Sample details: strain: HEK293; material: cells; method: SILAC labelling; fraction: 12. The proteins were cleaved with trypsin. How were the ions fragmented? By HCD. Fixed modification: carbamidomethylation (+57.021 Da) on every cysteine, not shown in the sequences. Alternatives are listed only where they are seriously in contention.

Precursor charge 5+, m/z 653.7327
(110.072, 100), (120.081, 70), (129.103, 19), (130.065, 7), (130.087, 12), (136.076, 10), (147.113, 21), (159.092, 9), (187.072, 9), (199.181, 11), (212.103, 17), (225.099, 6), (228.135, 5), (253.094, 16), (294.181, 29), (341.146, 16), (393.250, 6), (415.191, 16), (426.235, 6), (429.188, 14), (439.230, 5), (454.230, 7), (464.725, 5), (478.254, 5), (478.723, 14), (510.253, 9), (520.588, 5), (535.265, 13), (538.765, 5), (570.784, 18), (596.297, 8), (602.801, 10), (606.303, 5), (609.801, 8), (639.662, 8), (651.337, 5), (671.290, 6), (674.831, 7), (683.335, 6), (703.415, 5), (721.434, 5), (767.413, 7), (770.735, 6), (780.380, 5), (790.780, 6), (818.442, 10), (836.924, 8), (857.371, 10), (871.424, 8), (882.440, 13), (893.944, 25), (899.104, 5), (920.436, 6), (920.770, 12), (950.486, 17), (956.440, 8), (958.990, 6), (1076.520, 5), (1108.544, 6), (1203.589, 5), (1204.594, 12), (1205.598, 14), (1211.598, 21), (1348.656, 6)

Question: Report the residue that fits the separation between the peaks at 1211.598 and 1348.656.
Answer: With a residue mass of 137.059, histidine (H) matches the gap of 137.058.

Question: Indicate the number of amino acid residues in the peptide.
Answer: The peptide is 29 residues long.

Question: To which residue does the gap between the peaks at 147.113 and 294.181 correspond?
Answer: The gap equals 147.068 and corresponds to phenylalanine (F), which has a residue mass of 147.068.

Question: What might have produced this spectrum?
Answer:
  DHDRFWVLAAHPNLNLFAAGHDGGM[Oxidation]IVFK (99%)

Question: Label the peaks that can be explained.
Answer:
  147.113 y1 +K
  294.181 y2 +F
  393.250 y3 +V
  767.413 y7
  882.440 y8 +D
  510.253 y9²⁺ +H
  1076.520 y10 +G
  538.765 y10²⁺
  609.801 y12²⁺ +AA
  683.335 y13²⁺ +F
  958.990 y18²⁺
  639.662 y18³⁺
  253.094 b2 +DH
  671.290 b5 +DRF
  857.371 b6 +W
  429.188 b6²⁺
  956.440 b7 +V
  478.723 b7²⁺
  535.265 b8²⁺ +L
  570.784 b9²⁺ +A
  1211.598 b10 +A
  606.303 b10²⁺
  1348.656 b11 +H
  674.831 b11²⁺
  780.380 b13²⁺ +PN
  520.588 b13³⁺
  836.924 b14²⁺ +L
  893.944 b15²⁺ +N
  596.297 b15³⁺
  950.486 b16²⁺ +L
  871.424 b24³⁺
  920.436 b25³⁺ +M[Oxidation]
  129.103 y1-H2O
  130.087 y1-NH3
  703.415 y7-CH4SO
  818.442 y8-CH4SO
  478.254 y9-CH4SO²⁺
  651.337 y13-CH4SO²⁺
  225.099 a2
  212.103 internal-PN
  228.135 internal-NL
  439.230 internal-PNLN
  110.072 Imm-H
  120.081 Imm-F
  159.092 Imm-W
  920.770 b25³⁺ iso1

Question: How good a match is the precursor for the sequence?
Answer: Computed m/z 653.7290, giving +5.6 ppm error.

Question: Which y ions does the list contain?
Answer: y1, y2, y3, y7, y8, y9, y10, y12, y13 and y18.

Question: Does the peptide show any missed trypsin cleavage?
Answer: Uncut after R4; total 1.

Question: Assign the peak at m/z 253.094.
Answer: m/z 253.094 is identified as b2, representing the first 2 residues (DH), charge 1+.